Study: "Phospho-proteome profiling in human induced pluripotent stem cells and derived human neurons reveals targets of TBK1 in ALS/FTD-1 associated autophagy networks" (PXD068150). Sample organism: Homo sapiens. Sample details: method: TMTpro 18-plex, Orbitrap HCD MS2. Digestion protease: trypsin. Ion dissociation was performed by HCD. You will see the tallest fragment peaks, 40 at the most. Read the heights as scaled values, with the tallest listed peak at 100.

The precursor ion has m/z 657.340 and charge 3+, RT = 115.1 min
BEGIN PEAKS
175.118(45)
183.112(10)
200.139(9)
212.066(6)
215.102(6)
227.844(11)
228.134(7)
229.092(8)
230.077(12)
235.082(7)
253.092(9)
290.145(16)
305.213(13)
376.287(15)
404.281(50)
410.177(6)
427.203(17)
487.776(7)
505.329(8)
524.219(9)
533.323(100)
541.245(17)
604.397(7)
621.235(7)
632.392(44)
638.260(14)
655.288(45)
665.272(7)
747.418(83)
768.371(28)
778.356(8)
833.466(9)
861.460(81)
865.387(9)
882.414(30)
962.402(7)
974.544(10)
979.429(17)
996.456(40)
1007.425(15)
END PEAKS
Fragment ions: {"y1": 175.118, "int NL-28": 200.139, "int VN(deam)": 215.102, "int NL": 228.134, "int NN": 229.092, "int N(deam)N": 230.077, "int HD": 253.092, "y2": 290.145, "whole tag": 305.213, "a1": 376.287, "b1": 404.281, "y3-17": 410.177, "y3": 427.203, "a2": 505.329, "y4-17": 524.219, "b2": 533.323, "y4": 541.245, "a3": 604.397, "b3": 632.392, "y5-17": 638.260, "y5": 655.288, "b4": 747.418, "y6": 768.371, "a5": 833.466, "b5": 861.460, "y7-17": 865.387, "y7": 882.414, "b6": 974.544, "y8-17": 979.429, "y8": 996.456}
Match: (tmtpro)-VEVN(deam)NLNNLNNHDR (98%)
Mods: a TMTpro tag on the N-terminus and deamidation on N4
Elemental formula: C75[13C]7H133N25[15N]2O29
Calculated monoisotopic mass: 1968.9938 Da
Explained intensity: 90%
From protein: Eukaryotic translation initiation factor 4E-binding protein 2 (EIF4EBP2, Q13542)
Protein's organism: Homo sapiens